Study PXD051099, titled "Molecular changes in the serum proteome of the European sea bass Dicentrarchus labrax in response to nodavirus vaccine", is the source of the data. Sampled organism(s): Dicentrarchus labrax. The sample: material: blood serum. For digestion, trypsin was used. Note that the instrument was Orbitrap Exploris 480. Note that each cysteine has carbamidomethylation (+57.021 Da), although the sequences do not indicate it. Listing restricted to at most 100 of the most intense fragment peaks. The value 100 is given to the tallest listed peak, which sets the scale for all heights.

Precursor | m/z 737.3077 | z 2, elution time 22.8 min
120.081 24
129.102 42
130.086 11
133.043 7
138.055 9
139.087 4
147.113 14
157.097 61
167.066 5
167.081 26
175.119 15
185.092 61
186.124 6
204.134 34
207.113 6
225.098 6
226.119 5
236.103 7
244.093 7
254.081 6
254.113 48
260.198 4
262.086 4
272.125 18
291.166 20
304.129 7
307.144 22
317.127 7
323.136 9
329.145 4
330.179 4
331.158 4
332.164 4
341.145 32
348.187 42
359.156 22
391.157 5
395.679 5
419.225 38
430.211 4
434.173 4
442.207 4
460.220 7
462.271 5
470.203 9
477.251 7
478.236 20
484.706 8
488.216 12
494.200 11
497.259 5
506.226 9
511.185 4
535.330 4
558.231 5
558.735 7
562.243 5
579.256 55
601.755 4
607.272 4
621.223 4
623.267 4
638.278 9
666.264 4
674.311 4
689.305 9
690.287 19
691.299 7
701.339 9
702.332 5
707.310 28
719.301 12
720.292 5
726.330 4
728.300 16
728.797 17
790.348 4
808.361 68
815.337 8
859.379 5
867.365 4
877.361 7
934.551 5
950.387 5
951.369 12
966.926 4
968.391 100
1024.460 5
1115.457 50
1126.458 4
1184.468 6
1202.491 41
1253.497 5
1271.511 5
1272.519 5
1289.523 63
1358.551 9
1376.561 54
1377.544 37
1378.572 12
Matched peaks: 120.08 imm. F; 129.10 y1-H2O; 130.09 y1-NH3; 133.04 imm. C(cam); 147.11 y1; 157.10 a2; 167.08 b2-H2O; 185.09 b2; 186.12 y2-H2O; 204.13 y2; 254.11 b3-H2O; 262.09 int CT; 272.13 b3; 291.17 y3; 330.18 y4-H2O; 331.16 y4-NH3; 341.15 b4-H2O; 348.19 y4; 359.16 b4; 395.68 y8-H2O++; 419.23 y5; 488.22 b5-H2O; 506.23 b5; 558.23 y10++; 558.74 y10++ 13C; 579.26 y6; 601.76 y11++; 689.31 y7-H2O; 690.29 y7-NH3; 707.31 y7; 728.30 precursor-H2O++; 728.80 precursor-NH3++; 790.35 y8-H2O; 808.36 y8; 950.39 y9-H2O; 951.37 y9-NH3; 968.39 y9; 1115.46 y10; 1202.49 y11; 1271.51 y12-H2O; 1272.52 y12-H2O 13C; 1289.52 y12; 1358.55 y13-H2O; 1376.56 y13
Assignment: PSSSFCTQCAGSGK
Probability: 0.99
Other contenders: none close
Modified residues: only the fixed ones
Molecular formula: C58H92N18O23S2
Calculated mass: 1472.6024 Da
Error: -1.1 ppm
Explained intensity: 74%
Bond coverage: 13 of 13
Observed mass: 1472.601 Da
Stretches of unproven order: none